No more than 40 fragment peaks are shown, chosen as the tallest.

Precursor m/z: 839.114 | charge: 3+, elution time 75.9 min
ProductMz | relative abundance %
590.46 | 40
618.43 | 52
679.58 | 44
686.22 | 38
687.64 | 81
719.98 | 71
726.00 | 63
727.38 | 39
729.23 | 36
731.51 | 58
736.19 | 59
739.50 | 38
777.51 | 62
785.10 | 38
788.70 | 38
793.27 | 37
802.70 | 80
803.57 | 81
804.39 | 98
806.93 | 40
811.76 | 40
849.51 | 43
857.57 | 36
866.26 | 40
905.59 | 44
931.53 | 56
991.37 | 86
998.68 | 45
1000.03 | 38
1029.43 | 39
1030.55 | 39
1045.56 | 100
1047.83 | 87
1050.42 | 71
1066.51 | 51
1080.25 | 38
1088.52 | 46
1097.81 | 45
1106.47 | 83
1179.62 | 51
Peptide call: (cam)-KIQTVENELDQTQEALTLVTGK
Estimated probability: 0.15
Other contenders: KIQTVE(cam)NELDQTQEALTLVTGK (0.05); KIQTVENE(cam)LDQTQEALTLVTGK (0.05); KIQTVENELD(cam)QTQEALTLVTGK (0.05)
The site of the modification is ambiguous.
Neutral mass: 2514.320 Da
Assignments, taking the likeliest candidate: 1106.47 b19++; 802.70 y8+; 731.51 y7+; 931.53 y9+; 618.43 y6+; 1000.03 b17++; 793.27 b13++; 857.57 b14++; 729.23 b12++

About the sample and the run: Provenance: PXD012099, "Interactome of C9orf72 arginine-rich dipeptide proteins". The sample is from Drosophila melanogaster. Recorded for this sample: material: brain (adult neurons); genotype: elavGS-driven polyPR (90-100 repeats) with GSTAP tag; treatment: bait: polyPR; extract: tandem affinity purification (GSTAP). Digested with trypsin. The peptide ions were fragmented by CID; the mass spectrometer was LTQ Orbitrap Velos. Low-resolution MS/MS; allow 0.5 m/z on fragment masses.